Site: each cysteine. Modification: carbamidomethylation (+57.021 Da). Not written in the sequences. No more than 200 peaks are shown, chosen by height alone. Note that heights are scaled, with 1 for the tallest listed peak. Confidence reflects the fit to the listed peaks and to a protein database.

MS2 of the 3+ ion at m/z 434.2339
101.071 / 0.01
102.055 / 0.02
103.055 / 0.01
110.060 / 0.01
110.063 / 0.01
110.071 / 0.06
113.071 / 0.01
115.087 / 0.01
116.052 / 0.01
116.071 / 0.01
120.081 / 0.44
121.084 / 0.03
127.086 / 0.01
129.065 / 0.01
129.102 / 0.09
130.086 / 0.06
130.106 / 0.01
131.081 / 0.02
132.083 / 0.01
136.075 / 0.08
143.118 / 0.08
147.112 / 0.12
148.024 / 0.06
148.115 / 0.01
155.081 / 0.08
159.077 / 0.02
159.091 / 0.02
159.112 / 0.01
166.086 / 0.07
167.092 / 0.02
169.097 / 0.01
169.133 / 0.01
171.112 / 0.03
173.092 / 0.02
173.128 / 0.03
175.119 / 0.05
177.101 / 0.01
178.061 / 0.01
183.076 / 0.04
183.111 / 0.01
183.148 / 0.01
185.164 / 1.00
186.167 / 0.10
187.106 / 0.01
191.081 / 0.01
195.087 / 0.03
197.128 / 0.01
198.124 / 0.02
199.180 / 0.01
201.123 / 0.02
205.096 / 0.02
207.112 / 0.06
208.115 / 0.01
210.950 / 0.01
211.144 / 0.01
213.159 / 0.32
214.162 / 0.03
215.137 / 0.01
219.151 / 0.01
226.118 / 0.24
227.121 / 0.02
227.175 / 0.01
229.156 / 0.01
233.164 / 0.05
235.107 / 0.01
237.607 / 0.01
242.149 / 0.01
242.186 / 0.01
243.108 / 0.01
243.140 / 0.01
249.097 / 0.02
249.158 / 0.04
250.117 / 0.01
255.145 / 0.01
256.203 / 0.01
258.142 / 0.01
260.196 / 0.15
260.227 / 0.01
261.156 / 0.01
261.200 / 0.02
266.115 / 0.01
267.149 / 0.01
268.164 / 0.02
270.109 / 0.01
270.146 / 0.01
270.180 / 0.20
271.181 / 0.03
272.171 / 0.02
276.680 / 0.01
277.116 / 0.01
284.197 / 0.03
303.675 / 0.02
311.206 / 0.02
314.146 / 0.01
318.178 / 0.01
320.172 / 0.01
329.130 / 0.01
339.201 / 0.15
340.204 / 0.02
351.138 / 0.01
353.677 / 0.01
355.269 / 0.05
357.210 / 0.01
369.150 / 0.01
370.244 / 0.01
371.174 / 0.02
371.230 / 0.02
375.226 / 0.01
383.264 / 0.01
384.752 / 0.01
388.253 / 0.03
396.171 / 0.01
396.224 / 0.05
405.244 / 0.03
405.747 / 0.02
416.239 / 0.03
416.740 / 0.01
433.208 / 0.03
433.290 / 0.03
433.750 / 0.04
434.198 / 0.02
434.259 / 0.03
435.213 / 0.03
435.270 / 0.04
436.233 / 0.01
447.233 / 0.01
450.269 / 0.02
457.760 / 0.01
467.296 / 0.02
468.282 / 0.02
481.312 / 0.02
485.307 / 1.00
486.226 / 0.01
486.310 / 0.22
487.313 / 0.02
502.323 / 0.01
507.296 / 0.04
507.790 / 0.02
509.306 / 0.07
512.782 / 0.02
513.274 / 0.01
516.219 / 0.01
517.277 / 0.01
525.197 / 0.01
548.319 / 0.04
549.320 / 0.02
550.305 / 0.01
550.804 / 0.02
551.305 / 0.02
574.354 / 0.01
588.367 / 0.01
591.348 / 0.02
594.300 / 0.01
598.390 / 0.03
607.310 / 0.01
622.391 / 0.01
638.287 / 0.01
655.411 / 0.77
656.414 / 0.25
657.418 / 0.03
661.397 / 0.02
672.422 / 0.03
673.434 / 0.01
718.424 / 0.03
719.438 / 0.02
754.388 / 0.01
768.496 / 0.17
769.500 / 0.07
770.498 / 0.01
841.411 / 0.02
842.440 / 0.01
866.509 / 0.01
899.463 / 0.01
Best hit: EASFGHGLLEIK (0.99)
Modified residues: none | Chemical formula: C59H93N15O18 | Theoretical neutral mass: 1299.6823 Da | Backbone bonds with an ion: 8 of 11 | Measured neutral mass: 1299.680 Da | Residues whose order the peaks leave open: E1-A2, G7-L8, L9-E10
Assigned peaks: 102.06 (a1+), 110.07 (immonium H), 120.08 (immonium F), 121.08 (immonium F isotope), 129.10 (y1-H2O+), 130.09 (y1-NH3+), 130.11 (y1-H2O+ isotope), 131.08 (int. AS-CO), 143.12 (int. GL-CO), 147.11 (y1+), 148.12 (y1+ isotope), 159.08 (int. AS), 167.09 (int. GH-CO), 171.11 (int. GL), 173.09 (a2+), 177.10 (int. FG-CO), 183.08 (b2-H2O+), 195.09 (int. GH), 199.18 (int. LL-CO), 205.10 (int. FG), 207.11 (int. SF-CO), 208.12 (int. SF-CO isotope), 227.18 (int. LL), 235.11 (int. SF), 242.19 (y2-H2O+), 260.20 (y2+), 261.20 (y2+ isotope), 270.11 (b3-H2O+), 284.20 (int. GLL), 371.23 (y3-H2O+), 405.24 (y7++), 405.75 (y7++ isotope), 485.31 (y4-NH3+), 486.31 (y4-NH3+ isotope), 487.31 (y4-NH3+ 2nd isotope), 502.32 (y4+), 507.30 (y9++), 550.80 (y10++), 551.31 (y10++ isotope), 598.39 (y5-NH3+), 655.41 (y6-NH3+), 656.41 (y6-NH3+ isotope), 657.42 (y6-NH3+ 2nd isotope), 672.42 (y6+), 866.51 (y8+)

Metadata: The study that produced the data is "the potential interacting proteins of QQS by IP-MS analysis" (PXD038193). In terms of species, the sample is from Arabidopsis thaliana. The sample: material: anthers; time: flower stage 12-15; genotype: wild type; extract: anti-FLAG immunoprecipitation. Digestion was done with trypsin. Instrument: LTQ (fragmentation by HCD).